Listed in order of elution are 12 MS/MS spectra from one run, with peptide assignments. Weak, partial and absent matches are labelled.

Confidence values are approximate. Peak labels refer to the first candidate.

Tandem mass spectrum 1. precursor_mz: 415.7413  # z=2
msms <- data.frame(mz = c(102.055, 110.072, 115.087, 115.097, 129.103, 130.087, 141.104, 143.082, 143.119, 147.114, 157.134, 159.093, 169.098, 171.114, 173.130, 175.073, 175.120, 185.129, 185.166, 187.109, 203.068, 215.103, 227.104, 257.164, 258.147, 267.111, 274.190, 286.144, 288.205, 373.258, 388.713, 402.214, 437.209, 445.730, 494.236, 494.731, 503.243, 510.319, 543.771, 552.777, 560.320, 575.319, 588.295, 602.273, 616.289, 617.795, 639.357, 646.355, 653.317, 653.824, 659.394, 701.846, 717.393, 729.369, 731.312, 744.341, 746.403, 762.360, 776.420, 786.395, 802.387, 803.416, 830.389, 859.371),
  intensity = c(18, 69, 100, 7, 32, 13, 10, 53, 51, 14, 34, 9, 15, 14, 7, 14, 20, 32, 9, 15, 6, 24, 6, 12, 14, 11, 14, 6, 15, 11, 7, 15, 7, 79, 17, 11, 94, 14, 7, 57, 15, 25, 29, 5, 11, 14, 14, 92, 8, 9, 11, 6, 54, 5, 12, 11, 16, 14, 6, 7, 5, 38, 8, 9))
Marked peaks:
m/z 175.12: y_1
m/z 288.21: y_2
m/z 575.32: y_5
m/z 646.36: y_6
m/z 717.39: y_7
m/z 185.13: b_2
m/z 157.13: a_2
m/z 102.06: Imm-E
Leading candidate: LAAGTEIR, favoured

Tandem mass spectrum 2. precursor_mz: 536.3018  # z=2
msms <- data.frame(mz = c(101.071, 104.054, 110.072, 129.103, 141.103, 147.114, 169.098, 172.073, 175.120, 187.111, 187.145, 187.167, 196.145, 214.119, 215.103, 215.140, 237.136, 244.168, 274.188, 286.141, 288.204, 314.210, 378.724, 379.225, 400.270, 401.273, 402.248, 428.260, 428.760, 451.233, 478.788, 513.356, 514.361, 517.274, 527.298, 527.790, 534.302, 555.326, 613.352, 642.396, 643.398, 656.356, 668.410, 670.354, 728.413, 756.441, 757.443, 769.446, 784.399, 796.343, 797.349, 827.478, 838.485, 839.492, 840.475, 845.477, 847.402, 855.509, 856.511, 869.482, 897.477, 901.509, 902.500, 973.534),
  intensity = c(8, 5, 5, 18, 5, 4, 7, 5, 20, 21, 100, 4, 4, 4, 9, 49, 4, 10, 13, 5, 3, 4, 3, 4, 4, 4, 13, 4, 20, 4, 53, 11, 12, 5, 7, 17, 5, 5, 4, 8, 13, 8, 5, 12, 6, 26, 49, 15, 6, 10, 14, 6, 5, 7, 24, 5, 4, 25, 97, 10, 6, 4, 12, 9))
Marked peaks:
m/z 175.12: y_1
m/z 288.20: y_2
m/z 402.25: y_3
m/z 517.27: y_4
m/z 478.79: y_8^2
m/z 215.10: b_2
m/z 286.14: b_3
m/z 555.33: b_5
m/z 670.35: b_6
m/z 784.40: b_7
m/z 897.48: b_8
m/z 656.36: y_5-NH3
m/z 839.49: y_7-H2O
m/z 840.48: y_7-NH3
m/z 187.11: a_2
m/z 869.48: a_8
m/z 527.30: prec-H2O^2
m/z 527.79: prec-NH3^2
Leading candidate: DVALRDNIR, probable
Explained intensity: 27%; From protein: Transcriptional regulator, TraR/DksA (DEACI_0154, A0A8S0WQT9); Organism: Acididesulfobacillus acetoxydans
Apparently also in the isolation window: TIVNEIRPK [z=2] - y_1 147.11, b_2 215.14, y_2 244.17, b_3 314.21, y_3 400.27, y_5 642.40, y_6 756.44, y_7 855.51

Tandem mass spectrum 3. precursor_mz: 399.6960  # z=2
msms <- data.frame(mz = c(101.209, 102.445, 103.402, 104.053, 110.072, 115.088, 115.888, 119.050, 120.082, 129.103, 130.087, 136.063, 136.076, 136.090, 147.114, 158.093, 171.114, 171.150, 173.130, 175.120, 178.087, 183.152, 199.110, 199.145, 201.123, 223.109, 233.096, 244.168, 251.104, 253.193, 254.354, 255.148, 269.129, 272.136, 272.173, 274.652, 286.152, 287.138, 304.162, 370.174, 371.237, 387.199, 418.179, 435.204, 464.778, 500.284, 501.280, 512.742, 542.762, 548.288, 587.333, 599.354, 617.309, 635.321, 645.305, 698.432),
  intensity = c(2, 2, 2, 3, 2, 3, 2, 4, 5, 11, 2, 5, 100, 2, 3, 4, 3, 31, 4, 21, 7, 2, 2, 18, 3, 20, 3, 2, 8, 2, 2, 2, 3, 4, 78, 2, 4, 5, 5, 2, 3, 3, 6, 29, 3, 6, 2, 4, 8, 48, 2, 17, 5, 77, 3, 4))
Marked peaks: no assignments
Leading candidate: no peptide assigned

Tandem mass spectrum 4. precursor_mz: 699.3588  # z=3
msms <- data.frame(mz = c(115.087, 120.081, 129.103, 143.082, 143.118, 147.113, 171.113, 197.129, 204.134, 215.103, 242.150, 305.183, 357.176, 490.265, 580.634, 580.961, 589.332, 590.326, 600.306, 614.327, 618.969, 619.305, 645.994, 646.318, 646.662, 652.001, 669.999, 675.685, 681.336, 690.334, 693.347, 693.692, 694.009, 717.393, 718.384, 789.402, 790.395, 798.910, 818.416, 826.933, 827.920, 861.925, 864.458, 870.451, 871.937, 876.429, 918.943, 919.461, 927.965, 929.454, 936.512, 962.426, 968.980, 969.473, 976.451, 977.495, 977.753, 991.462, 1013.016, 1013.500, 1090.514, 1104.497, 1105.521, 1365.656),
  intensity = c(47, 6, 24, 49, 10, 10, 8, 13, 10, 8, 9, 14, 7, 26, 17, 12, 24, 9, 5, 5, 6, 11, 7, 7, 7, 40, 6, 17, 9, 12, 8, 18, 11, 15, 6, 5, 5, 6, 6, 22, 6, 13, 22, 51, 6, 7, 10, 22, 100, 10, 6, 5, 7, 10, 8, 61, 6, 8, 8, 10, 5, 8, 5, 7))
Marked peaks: no assignments
Leading candidate: none found

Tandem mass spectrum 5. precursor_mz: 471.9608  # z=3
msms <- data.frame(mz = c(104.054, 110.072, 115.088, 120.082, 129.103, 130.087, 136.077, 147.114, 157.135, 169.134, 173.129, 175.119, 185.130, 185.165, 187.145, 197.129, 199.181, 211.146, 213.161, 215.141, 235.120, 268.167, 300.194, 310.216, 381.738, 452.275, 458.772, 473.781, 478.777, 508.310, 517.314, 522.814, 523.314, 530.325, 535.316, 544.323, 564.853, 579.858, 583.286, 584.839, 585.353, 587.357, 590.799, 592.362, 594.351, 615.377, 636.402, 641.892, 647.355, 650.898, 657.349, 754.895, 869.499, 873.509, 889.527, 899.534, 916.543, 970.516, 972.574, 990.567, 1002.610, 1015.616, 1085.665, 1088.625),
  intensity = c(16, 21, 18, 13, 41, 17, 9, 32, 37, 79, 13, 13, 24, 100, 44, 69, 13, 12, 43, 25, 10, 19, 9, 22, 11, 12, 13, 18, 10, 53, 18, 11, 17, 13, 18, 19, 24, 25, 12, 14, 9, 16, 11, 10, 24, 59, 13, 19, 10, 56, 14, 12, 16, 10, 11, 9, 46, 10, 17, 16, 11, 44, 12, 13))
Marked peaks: no assignments
Leading candidate: unknown

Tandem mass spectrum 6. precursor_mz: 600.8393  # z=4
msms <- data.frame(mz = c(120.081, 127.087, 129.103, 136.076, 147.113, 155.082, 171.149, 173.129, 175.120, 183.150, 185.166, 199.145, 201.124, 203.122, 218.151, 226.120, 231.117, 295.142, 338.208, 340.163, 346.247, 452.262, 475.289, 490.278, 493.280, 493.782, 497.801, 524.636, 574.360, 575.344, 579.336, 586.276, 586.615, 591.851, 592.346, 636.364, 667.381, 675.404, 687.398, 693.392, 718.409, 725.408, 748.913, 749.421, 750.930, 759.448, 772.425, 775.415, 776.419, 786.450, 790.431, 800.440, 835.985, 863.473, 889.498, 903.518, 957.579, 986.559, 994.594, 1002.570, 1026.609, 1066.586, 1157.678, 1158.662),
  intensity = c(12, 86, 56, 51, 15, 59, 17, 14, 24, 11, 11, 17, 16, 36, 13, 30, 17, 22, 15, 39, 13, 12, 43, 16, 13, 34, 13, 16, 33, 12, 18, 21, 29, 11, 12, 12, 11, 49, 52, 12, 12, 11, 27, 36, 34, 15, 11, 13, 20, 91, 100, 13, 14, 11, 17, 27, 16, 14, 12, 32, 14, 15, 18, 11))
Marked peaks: no assignments
Leading candidate: not identified
Some peaks fit a peptide that may have been co-isolated: GPANPEVKEKVLAYLDTVEKAK [z=4] - y_1 147.11, b_2 155.08, y_2 218.15, b_3 226.12, b_4 340.16, y_3 346.25, y_4 475.29, y_5 574.36, y_6 675.40, y_7 790.43, y_8 903.52

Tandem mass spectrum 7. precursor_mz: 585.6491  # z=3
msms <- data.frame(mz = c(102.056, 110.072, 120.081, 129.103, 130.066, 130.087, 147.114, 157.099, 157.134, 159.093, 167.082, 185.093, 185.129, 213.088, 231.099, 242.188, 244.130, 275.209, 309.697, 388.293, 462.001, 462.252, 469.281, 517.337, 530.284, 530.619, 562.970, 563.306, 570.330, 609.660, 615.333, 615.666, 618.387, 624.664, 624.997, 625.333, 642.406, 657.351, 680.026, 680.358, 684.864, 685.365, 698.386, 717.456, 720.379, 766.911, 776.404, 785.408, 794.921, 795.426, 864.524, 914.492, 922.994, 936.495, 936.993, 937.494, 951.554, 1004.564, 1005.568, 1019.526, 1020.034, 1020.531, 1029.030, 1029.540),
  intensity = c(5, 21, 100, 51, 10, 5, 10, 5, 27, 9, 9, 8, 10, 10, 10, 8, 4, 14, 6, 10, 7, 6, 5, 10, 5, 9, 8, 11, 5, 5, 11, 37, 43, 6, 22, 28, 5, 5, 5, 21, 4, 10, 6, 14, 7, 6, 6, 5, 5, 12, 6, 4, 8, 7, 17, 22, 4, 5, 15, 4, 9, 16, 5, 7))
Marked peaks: no assignments
Leading candidate: no reliable match

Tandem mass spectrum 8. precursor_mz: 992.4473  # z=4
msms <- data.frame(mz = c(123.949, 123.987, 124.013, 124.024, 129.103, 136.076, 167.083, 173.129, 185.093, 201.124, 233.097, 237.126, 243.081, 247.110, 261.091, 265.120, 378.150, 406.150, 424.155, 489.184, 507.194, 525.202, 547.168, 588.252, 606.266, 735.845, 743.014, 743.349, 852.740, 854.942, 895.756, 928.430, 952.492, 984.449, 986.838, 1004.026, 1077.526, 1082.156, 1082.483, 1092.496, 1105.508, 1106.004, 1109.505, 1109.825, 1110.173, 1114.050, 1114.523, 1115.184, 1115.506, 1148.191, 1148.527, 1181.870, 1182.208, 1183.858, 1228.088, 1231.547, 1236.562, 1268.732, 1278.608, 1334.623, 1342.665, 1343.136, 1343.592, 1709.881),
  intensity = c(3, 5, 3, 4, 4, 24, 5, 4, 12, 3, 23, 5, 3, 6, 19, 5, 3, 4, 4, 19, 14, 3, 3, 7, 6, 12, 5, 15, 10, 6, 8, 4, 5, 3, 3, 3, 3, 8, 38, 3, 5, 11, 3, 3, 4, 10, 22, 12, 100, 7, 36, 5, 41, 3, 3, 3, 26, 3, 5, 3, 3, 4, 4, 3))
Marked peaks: no assignments
Leading candidate: no peptide assigned

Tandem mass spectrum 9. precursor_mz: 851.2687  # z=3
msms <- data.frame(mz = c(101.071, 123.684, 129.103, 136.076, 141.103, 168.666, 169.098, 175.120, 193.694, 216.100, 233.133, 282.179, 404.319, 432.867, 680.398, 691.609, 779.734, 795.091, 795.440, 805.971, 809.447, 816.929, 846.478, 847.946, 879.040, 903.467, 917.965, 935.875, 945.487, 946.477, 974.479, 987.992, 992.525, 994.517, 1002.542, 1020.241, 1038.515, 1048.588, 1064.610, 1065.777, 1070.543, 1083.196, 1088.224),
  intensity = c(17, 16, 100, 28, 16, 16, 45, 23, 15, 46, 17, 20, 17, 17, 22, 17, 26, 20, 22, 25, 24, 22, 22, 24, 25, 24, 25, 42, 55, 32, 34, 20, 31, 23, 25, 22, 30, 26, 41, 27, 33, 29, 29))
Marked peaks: no assignments
Leading candidate: no reliable match

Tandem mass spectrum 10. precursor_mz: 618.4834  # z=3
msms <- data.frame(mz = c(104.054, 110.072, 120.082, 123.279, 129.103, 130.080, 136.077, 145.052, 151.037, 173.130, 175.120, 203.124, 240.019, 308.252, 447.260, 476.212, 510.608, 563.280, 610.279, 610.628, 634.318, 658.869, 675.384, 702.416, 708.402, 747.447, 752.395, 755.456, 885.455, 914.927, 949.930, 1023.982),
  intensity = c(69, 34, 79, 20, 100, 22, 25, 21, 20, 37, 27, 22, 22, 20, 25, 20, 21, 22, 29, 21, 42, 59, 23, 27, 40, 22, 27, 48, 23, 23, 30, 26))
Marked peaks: no assignments
Leading candidate: unassigned

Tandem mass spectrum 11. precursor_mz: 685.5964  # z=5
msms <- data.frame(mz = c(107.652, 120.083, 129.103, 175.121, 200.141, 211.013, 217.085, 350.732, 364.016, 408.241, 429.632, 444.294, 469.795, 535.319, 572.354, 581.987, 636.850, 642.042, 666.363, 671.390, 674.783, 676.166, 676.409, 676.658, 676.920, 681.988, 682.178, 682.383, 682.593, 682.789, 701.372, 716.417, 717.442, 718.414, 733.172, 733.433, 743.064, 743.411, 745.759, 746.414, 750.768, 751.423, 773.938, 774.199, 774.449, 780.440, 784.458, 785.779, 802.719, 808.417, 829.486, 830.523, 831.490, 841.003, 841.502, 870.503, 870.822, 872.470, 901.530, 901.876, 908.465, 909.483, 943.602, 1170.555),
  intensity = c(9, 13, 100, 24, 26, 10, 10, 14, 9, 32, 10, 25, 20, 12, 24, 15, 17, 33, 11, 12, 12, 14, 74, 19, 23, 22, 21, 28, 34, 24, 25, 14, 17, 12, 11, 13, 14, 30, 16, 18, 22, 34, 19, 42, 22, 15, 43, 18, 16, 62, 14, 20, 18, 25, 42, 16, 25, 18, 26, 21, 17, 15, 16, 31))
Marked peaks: no assignments
Leading candidate: no peptide assigned

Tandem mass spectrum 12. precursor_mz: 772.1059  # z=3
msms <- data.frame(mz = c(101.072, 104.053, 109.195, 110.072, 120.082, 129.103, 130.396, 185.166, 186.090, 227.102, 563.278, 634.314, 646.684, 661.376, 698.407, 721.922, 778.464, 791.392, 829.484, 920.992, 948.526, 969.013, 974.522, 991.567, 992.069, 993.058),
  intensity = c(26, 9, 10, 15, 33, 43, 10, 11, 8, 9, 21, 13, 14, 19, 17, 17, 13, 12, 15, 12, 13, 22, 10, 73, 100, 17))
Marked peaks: no assignments
Leading candidate: unassigned

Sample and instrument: The biological source of the sample is Acididesulfobacillus acetoxydans. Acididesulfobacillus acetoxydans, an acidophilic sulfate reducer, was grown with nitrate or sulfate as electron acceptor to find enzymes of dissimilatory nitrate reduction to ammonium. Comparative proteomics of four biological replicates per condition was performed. Sample details: strain: DSM 29876; material: cells; medium: anoxic basal medium with glycerol and yeast extract; time: mid-exponential phase; treatment: sulfate as electron acceptor (20 mM sulfate). Digested with trypsin. Instrument: Orbitrap Exploris 480; fragmentation: HCD.